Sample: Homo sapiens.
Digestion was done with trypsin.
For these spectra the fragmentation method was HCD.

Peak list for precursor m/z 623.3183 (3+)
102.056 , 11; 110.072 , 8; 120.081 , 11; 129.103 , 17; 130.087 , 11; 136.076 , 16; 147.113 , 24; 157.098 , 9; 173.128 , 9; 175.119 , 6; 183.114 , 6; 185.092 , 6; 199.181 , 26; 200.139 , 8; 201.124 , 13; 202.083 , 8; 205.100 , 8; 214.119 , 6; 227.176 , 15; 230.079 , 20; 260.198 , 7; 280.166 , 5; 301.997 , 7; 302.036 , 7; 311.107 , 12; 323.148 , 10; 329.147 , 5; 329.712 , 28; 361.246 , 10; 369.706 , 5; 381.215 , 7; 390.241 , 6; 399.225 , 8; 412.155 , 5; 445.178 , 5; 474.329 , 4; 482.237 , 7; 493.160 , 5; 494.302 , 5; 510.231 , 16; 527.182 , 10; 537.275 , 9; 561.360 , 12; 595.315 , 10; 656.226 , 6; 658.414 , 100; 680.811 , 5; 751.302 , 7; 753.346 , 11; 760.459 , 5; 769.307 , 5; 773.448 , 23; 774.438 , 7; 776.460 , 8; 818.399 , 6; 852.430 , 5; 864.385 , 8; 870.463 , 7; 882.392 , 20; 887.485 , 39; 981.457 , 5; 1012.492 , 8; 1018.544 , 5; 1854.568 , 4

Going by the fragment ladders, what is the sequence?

The precursor has m/z 623.3183 and charge 3+, which gives a neutral mass of 1866.933 Da.

y ladder, starting at 19.018 for water plus a proton, read from the C-terminus:
y1 147.113: +128.095 = K
y2 260.198: +113.085 = L/I
y3 361.246: +101.048 = T
y4 474.329: +113.083 = L/I
y5 561.360: +87.031 = S
y6 658.414: +97.054 = P
y7 773.448: +115.034 = D
y8 887.485: +114.037 = N
The last y ion falls 980.46 short of MH+, which corresponds to an unresolved gap

b ions read from the N-terminal end; the starting point is a proton (1.007):
b2 227.176: +226.169 = possibly L/I + L/I
b3 390.241: +163.065 = Y
b4 537.275: +147.034 = M(+15.99)
b6 753.346: +216.071 = possibly D + T, or E + S (order not shown)
b7 882.392: +129.046 = E
b8 981.457: +99.065 = V

That gives {226.169}YM(ox){216.071}EVNDPSLTLK; these steps do not settle the rest. Leu and Ile weigh the same, so both are written L.

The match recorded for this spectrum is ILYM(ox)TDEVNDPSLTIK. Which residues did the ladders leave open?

226.169 Da is IL, whose residues add up to 226.168.
216.071 Da is TD, whose residues add up to 216.075.
The whole peptide comes to 1866.928 Da, against 1866.933 measured.

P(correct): 99%
Ions assigned: 102.056 is Imm-E, 129.103 is y1-H2O, 130.087 is y1-NH3, 136.076 is Imm-Y, 147.113 is y1, 157.098 is int PS-CO, 173.128 is int SL-CO, 183.114 is int SL-H2O, 185.092 is int PS, 199.181 is a2, 201.124 is int SL, 202.083 is int ND-CO, 214.119 is int VN, 227.176 is b2, 230.079 is int ND, 260.198 is y2, 311.107 is int YM(ox), 329.147 is int VND, 329.712 is y6++, 361.246 is y3, 390.241 is b3, 399.225 is int PSLT, 412.155 is int YM(ox)T, 474.329 is y4, 493.160 is int M(ox)TDE, 527.182 is int YM(ox)TD, 537.275 is b4, 561.360 is y5, 658.414 is y6, 753.346 is b6, 773.448 is y7, 818.399 is b7-CH4SO, 864.385 is b7-H2O, 870.463 is y8-NH3, 882.392 is b7, 887.485 is y8, 981.457 is b8